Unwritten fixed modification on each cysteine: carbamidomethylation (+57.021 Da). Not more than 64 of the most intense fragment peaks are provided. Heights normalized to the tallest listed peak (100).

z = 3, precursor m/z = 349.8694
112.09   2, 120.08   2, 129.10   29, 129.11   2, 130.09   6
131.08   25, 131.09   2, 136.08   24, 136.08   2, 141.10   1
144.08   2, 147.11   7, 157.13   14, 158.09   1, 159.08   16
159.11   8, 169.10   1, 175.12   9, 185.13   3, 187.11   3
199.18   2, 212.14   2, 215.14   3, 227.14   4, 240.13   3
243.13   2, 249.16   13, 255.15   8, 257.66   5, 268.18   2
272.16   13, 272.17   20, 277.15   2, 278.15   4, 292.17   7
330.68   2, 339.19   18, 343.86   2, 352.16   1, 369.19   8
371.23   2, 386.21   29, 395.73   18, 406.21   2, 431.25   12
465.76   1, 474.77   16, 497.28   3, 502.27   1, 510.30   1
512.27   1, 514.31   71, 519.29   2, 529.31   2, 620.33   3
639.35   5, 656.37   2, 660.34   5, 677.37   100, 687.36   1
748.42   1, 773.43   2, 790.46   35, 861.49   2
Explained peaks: 175.12: y(1), 272.17: y(2), 386.21: y(3), 514.31: y(4), 257.66: y(4) 2+, 677.37: y(5), 339.19: y(5) 2+, 790.46: y(6), 395.73: y(6) 2+, 861.49: y(7), 431.25: y(7) 2+, 474.77: y(8) 2+, 187.11: b(2), 158.09: y(1)-NH3, 255.15: y(2)-NH3, 369.19: y(3)-NH3, 497.28: y(4)-NH3, 660.34: y(5)-NH3, 330.68: y(5)-NH3 2+, 773.43: y(6)-NH3, 465.76: y(8)-H2O 2+, 169.10: b(2)-H2O, 240.13: b(3)-H2O, 159.11: a(2), 343.86: p-H2O 3+, 131.08: internal SA-CO, 157.13: internal AL-CO, 159.08: internal SA, 185.13: internal AL, 249.16: internal LY-CO, 272.16: internal SAL, 277.15: internal LY, 292.17: internal YK, 406.21: internal YKN, 519.29: internal LYKN, 112.09: immonium R-NH3, 136.08: immonium Y
ID: VSALYKNPR, probability 99%
Molecular formula: C47H78N14O13
Calculated monoisotopic mass: 1046.5873 Da
Mass error: -0.9 ppm
Organism: Homo sapiens
Measured neutral mass: 1046.586 Da
Order taken from the database: none

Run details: The biological source of the sample is Homo sapiens. Sample details: clinical group: histologically normal; time: adult; material: spinal cord; extract: basic reversed-phase peptide fractionation; method: basic reversed-phase fractionation, LTQ Orbitrap Elite; fraction: 06. Protease used: trypsin. Fragmentation technique: HCD.